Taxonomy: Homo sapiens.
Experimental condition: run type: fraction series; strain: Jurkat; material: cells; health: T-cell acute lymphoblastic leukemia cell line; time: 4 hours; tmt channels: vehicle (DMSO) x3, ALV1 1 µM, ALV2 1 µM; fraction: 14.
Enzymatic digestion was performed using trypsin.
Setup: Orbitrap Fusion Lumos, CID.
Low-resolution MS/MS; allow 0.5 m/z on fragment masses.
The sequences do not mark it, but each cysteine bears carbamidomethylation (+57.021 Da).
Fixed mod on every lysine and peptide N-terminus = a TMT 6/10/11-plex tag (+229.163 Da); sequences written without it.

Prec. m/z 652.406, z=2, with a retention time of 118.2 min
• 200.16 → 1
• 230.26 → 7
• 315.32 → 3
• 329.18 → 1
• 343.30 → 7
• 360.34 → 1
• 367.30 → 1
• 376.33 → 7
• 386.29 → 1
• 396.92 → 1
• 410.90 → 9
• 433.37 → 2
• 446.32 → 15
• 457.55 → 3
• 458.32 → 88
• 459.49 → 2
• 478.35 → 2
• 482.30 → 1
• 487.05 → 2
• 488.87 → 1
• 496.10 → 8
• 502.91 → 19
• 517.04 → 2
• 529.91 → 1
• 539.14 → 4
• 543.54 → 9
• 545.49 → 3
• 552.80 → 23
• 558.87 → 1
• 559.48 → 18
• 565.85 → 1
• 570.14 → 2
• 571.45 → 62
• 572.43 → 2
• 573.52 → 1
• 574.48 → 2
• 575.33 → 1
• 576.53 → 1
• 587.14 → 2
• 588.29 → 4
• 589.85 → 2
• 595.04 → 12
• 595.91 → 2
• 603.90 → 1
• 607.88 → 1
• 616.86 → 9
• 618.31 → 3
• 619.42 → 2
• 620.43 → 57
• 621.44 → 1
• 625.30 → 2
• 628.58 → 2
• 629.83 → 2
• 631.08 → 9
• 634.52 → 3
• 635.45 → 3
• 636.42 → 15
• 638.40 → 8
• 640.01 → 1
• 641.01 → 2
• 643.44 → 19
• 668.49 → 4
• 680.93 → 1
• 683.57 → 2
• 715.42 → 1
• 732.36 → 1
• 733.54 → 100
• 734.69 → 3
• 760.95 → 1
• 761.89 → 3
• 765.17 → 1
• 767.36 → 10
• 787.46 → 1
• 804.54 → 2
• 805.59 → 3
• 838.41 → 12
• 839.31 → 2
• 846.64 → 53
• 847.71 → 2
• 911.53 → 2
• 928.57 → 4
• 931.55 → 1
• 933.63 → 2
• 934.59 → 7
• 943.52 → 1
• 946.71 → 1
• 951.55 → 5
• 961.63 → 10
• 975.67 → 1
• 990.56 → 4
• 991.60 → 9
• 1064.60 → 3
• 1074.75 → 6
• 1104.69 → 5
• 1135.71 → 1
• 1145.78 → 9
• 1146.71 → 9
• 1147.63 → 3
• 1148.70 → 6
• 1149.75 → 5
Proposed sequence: LDLPPYK
ID confidence: confident
Runners-up: nothing close
Modified residues: only the fixed ones
Elemental formula: C57[13C]8H104N10[15N]2O15
Monoisotopic mass: 1302.7953 Da
Matched intensity: 50%
Cleavages seen: 5 of 6
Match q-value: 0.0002
Order taken from the database: P5-Y6
Peaks accounted for:
a1 315.32
b1 343.30
y1 376.33
b2 458.32
b2 isotope 459.49
a3 543.54
b3 571.45
b3 isotope 572.43
y3 636.42
precursor-H2O^2 643.44
b4 668.49
y4 733.54
y4 isotope 734.69
y5 846.64
y5 isotope 847.71
b6 928.57
y6 961.63